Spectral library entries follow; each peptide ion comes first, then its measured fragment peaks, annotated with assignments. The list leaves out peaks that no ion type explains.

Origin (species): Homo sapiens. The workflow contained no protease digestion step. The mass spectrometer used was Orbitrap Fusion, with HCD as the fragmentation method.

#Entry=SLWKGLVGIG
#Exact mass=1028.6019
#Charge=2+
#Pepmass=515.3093
m/z	abundance [%]	assignment
84.0807	16	imm(K-17)
86.0963	100	imm(L/I)
159.0917	21	imm(W)
171.1128	12	y2-18
173.1285	39	a2
189.1235	7	y2
201.1235	20	b2
228.1346	2	y3-18
246.1450	7	y3
270.1814	2	internal-GLV
299.2081	2	internal-KGL
315.1819	3	internal-WK
327.2031	3	y4-18
345.2135	3	y4
372.2036	2	internal-WKG
387.2030	4	b3
398.2764	2	internal-KGLV
415.2508	3	y8^2
421.2507	6	b8^2
477.7925	25	b9^2
485.2865	2	internal-LWKG
506.3047	1	prec-18^2
554.3094	2	b5-18
572.3199	3	b5
643.4141	4	y7
657.4104	1	a6
685.4035	7	b6
784.4710	16	b7
813.4970	3	a8
823.4829	2	b8-18
829.4924	29	y8
841.4924	62	b8
Conf.: near certain, 99%

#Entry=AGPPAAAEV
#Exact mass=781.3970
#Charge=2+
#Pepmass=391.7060
m/z	abundance [%]	assignment
72.0806	100	imm(V)
84.0443	22	imm(E-18)
101.0708	4	a2
102.0548	33	imm(E)
118.0861	77	y1
129.0657	6	b2
226.1187	16	b3
229.1183	30	y2-18
240.1342	12	internal-PAA
247.1289	9	y2
252.1344	8	internal-GPP
266.1500	15	internal-PPA
272.1239	4	internal-AAE
295.1769	3	a4
311.1717	4	internal-PAAA
318.1659	7	y3
323.1714	15	b4
337.1871	13	internal-PPAA
389.2033	3	y4
394.2085	18	b5
408.2244	12	internal-PPAAA
437.2509	4	a6
460.2383	3	y5
465.2456	34	b6
508.2878	4	a7
518.2715	3	b7-18
536.2828	29	b7
537.2690	17	internal-PPAAAE
557.2940	3	y6
647.3143	5	b8-18
654.3452	6	y7
665.3249	42	b8
Conf.: near certain, 99%

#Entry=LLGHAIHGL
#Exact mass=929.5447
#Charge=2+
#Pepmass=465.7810
m/z	abundance [%]	assignment
86.0962	100	imm(L/I)
110.0711	40	imm(H)
132.1017	18	y1
167.0927	5	internal-GH-28
189.1232	7	y2
195.0875	18	internal-GH
199.1804	19	a2
209.1035	4	internal-HA
227.1753	7	b2
251.1502	4	internal-IH
266.1247	17	internal-GHA
308.1717	7	y3-18
322.1878	5	internal-HAI
324.1849	7	y6^2
326.1823	19	y3
352.6956	14	y7^2
371.7213	6	b7^2
379.2086	10	internal-LGHA
400.2332	3	b8^2
409.2376	10	y8^2
421.2556	4	b4
439.2665	3	y4
456.7755	2	prec-18^2
492.2926	6	b5
510.3035	6	y5
605.3766	4	b6
647.3624	4	y6
704.3832	20	y7
742.4371	2	b7
817.4646	3	y8
Conf.: near certain, 99%

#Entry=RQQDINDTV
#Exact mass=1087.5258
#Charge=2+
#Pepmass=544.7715
m/z	abundance [%]	assignment
84.0448	4	imm(Q-17)
86.0968	31	imm(L/I)
87.0556	7	imm(N)
88.0396	7	imm(D)
101.0713	3	imm(Q)
112.0874	5	imm(R-17)
118.0868	22	y1
189.0882	6	internal-DT-28
199.0727	2	internal-DT-18
201.1247	10	y2-18
202.0838	2	internal-ND-28
217.0834	10	internal-DT
219.1354	30	y2
228.1353	2	internal-IN
229.1199	3	internal-DI
230.0788	10	internal-ND
257.1735	2	a2
264.6317	3	b4^2
268.1425	6	b2-17
285.1689	12	b2
313.1161	3	internal-NDT-18
316.1527	6	y3-18
331.1272	4	internal-NDT
334.1636	3	y3
343.1631	2	internal-DIN
385.2340	5	a3
396.2024	4	b3-17
413.2290	16	b3
426.7032	2	b7-18^2
427.1985	2	b7-17^2
430.1962	4	y4-18
435.7103	17	b7^2
448.2072	8	y4
477.2292	10	b8-18^2
477.7229	18	b8-17^2
486.2346	99	b8^2
510.2435	2	b4-18
511.2300	22	b4-17
528.2570	100	b4
535.7696	52	prec-18^2
613.3466	2	a5
624.3167	3	b5-17
641.3419	54	b5
727.3900	6	a6
738.3589	5	b6-17
755.3853	47	b6
852.4042	2	b7-18
853.3868	10	b7-17
870.4131	92	b7
943.4660	2	a8
953.4509	9	b8-18
954.4403	8	b8-17
971.4615	27	b8
Conf.: near certain, 99%

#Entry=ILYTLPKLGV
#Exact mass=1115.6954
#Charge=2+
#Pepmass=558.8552
m/z	abundance [%]	assignment
84.0807	60	imm(K-17)
86.0963	100	imm(L/I)
118.0862	4	y1
136.0756	33	imm(Y)
199.1806	41	a2
227.1755	29	b2
339.2393	10	internal-LPK
390.2389	5	b3
416.2870	4	y4
445.7712	8	y8^2
491.2862	5	b4
513.3397	50	y5
549.8507	7	prec-18^2
586.3601	4	b5-18
604.3709	9	b5
626.4225	14	y6
727.4708	18	y7
890.5341	47	y8
1003.6189	4	y9
Conf.: near certain, 99%

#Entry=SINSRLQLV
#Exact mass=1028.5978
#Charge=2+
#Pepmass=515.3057
m/z	abundance [%]	assignment
84.0442	6	imm(Q-17)
86.0963	65	imm(L/I)
87.0551	8	imm(N)
101.0708	5	imm(Q)
112.0868	2	imm(R-17)
118.0861	10	y1
173.1284	100	a2
201.1234	25	b2
202.0822	3	internal-NS
228.1344	2	internal-IN
231.1704	20	y2
242.1500	5	internal-LQ
315.1664	3	b3
341.2191	2	y3-18
358.1836	5	internal-NSR
359.2290	2	y3
391.2195	3	b7-18^2
400.2252	6	b7^2
415.2488	3	y7^2
447.7619	6	b8-18^2
448.2563	6	b8-17^2
456.7671	26	b8^2
471.2691	2	internal-INSR
472.3155	1	y4
506.3013	7	prec-18^2
506.7962	7	prec-17^2
530.3055	1	a5
558.3004	11	b5
628.4150	3	y5
643.3889	3	a6
671.3842	10	b6
715.4463	13	y6
771.4474	9	a7
781.4321	2	b7-18
782.4190	2	b7-17
799.4419	48	b7
811.4781	3	y7-18
812.4639	9	y7-17
829.4893	96	y7
884.5311	5	a8
912.5255	11	b8
Conf.: near certain, 99%